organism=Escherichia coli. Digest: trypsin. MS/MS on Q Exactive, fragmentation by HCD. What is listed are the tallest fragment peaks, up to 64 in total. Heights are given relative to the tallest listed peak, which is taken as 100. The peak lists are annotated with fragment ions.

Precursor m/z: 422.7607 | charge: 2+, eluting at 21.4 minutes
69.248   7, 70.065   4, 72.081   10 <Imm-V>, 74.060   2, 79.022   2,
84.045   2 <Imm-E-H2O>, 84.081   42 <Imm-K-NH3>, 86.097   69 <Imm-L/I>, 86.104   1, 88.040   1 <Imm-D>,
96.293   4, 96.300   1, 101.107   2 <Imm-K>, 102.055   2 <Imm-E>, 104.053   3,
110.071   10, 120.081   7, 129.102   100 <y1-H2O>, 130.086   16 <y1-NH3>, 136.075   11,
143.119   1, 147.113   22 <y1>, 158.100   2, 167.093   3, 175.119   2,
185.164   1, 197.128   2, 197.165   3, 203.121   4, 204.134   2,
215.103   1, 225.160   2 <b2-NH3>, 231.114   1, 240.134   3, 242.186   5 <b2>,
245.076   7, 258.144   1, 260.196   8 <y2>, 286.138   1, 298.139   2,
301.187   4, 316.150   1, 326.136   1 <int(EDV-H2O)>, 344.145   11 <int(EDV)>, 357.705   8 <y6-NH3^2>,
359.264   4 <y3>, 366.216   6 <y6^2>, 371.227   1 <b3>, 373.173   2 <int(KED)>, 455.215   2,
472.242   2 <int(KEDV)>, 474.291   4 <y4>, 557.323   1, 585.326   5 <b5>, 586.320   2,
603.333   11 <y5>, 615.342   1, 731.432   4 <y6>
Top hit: LKEDVLK [very strong]
Modified residues: none | Chemical formula: C38H69N9O12 | Mass error: +0.3 ppm | Bond coverage: 6 of 6 | Source protein: RNA polymerase sigma-54 factor (rpoN, P24255) | Precursor neutral mass: 843.507 Da